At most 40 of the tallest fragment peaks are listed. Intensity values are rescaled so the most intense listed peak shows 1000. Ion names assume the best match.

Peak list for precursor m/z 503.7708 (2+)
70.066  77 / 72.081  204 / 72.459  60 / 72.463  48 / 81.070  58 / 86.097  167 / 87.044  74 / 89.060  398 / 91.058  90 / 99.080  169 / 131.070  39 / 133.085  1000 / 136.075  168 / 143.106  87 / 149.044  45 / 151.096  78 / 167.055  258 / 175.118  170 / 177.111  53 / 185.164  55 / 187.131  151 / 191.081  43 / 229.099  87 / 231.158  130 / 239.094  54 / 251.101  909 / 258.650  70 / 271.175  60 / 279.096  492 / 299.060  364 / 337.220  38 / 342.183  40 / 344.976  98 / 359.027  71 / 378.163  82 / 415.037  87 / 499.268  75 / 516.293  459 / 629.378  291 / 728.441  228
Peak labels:
| m/z | ion |
|---|---|
| 70.066 | P immonium |
| 72.081 | V immonium |
| 86.097 | L/I immonium |
| 136.075 | Y immonium |
| 175.118 | y1 |
| 229.099 | int(PM) |
| 251.101 | a2 |
| 258.650 | y4++ |
| 271.175 | y2-NH3 |
| 279.096 | b2 |
| 342.183 | int(LPM) |
| 378.163 | b3 |
| 499.268 | y4-NH3 |
| 516.293 | y4 |
| 629.378 | y5 |
| 728.441 | y6 |
Peptide matches:
1. DYVLPMLR [secure]
Monoisotopic mass: 1005.5317 Da
Error: -4.7 ppm
Matched intensity: 50%
Bonds covered: 4 of 7
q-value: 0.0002
From protein: Argininosuccinate synthase (argG, A0A0K2G8A9)
Location: 74-81
Precursor neutral mass: 1005.527 Da
Order not shown by the fragments: D1-Y2, P5-L7

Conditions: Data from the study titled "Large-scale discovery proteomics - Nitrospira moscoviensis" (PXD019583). Organism of origin: Nitrospira moscoviensis. The sample: run type: fraction series; strain: M-1; genome: NZ_CP011801.1; material: cells; medium: NOB mineral salts medium with nitrite; setting: membrane bioreactor, steady state; extract: soluble protein fraction, high pH reversed-phase fractionated; fraction: high pH fraction 5. Protease used: trypsin. Tandem mass spectra were obtained on Q Exactive.